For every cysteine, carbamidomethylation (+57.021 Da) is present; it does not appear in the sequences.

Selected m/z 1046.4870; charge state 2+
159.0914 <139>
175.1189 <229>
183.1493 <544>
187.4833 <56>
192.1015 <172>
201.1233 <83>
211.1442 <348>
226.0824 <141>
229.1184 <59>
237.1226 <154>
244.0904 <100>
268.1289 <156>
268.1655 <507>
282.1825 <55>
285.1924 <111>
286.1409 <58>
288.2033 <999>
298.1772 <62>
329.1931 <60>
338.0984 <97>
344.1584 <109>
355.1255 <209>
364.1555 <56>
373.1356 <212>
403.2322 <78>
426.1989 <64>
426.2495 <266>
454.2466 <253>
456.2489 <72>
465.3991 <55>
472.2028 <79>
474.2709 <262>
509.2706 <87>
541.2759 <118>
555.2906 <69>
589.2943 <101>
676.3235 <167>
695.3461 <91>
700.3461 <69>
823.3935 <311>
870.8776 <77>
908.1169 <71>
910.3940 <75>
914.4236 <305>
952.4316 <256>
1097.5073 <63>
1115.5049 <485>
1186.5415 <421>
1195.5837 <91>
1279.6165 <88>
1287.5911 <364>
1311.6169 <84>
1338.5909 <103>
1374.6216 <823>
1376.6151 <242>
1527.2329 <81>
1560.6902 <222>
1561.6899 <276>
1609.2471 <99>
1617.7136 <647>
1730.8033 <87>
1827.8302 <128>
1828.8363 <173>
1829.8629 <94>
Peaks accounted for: 175.1189 = y1, 288.2033 = y2, 403.2322 = y3, 474.2709 = y4, 589.2943 = y5, 676.3235 = y6, 823.3935 = y7, 952.4316 = y8, 1115.5049 = y9, 1186.5415 = y10, 1287.5911 = y11, 1374.6216 = y12, 1560.6902 = y13, 1617.7136 = y14, 1730.8033 = y15, 1827.8302 = y16, 914.4236 = y16^2, 456.2489 = y4-H2O, 1097.5073 = y9-H2O, 344.1584 = b3-H2O, 700.3461 = b6-H2O, 237.1226 = a2, 183.1493 = internal-PL-CO, 201.1233 = internal-DL-CO, 211.1442 = internal-PL, 229.1184 = internal-DL, 268.1655 = internal-PLG, 454.2466 = internal-PLGW, 541.2759 = internal-PLGWS, 159.0914 = imm(W), 1561.6899 = y13 13C, 1828.8363 = y16 13C
ID: YTPLGWSTAYEFSDADLR (very strong)
Calculated monoisotopic mass: 2090.9585 Da
Precursor error: +0.4 ppm
Explained intensity: 72%
Backbone bonds with an ion: 16 of 17
Neutral mass: 2090.959 Da

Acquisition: Peptides were produced with trypsin as the protease. The method of fragmentation was HCD.